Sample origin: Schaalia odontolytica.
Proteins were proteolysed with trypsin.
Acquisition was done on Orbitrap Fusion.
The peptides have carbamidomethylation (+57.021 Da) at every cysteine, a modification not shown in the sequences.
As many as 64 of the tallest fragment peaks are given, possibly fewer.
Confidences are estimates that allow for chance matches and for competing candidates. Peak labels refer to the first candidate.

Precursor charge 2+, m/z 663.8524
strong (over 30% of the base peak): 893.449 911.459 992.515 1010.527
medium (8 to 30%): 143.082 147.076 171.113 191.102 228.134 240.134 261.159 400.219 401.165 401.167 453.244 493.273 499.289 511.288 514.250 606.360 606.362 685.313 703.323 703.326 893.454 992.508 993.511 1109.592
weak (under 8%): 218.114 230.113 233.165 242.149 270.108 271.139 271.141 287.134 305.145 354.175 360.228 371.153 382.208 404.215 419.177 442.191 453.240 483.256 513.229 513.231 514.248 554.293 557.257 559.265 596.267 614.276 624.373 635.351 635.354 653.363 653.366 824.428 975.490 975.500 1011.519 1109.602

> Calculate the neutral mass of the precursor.
The value is 1325.690 Da, the product of (m/z − 1.00728) and 2.

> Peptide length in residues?
A total of 16 residues.

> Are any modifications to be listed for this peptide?
No, there is none to report.

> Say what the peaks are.
893.449 -> b11-H2O | 911.459 -> b11 | 1010.527 -> b12 | 992.515 -> b12-H2O | 400.219 -> NSVV internal | 1109.592 -> b13 | 143.082 -> AA internal | 993.511 -> b12-NH3 | 147.076 -> y2 | 228.134 -> GAV internal | 171.113 -> AV internal | 453.244 -> b6 | 653.363 -> b8 | 242.149 -> VAA internal | 824.428 -> b10 | 354.175 -> b5 | 554.293 -> b7 | 271.141 -> VGN internal | 218.114 -> y3 | 635.351 -> b8-H2O

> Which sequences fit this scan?
GPAGAVTVGNSVVAAG
Conf.: near certain

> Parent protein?
Extracellular solute-binding protein (FOC40_02760, A0A857A5Y4), residues 314 to 329 (other genes whose proteins hold it: 3).